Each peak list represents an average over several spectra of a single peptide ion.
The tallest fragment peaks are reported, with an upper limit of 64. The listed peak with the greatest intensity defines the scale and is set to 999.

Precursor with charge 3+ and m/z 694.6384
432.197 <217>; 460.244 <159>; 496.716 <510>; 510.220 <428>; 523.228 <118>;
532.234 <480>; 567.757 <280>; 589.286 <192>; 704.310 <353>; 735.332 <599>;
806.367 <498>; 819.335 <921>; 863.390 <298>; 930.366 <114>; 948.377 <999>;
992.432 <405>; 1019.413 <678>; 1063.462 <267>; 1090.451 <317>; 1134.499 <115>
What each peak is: 432.197 b9(2+), 460.244 y4, 496.716 b10(2+), 510.220 b5, 523.228 b11-H2O(2+), 532.234 b11(2+), 567.757 b12(2+), 589.286 y5, 704.310 y6, 735.332 b7, 806.367 b8, 819.335 y7, 863.390 b9, 930.366 y8-H2O, 948.377 y8, 992.432 b10, 1019.413 y9, 1063.462 b11, 1090.451 y10, 1134.499 b12
Ranking:
1. LHDGSPQAGEAAEDDEDIGR (very high)
Modifications: none
Matched intensity: 100%
Residues whose order the peaks leave open: L1-S5, P6-Q7, D17-R20

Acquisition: The sample was taken from Zea mays. Fragmentation: CID.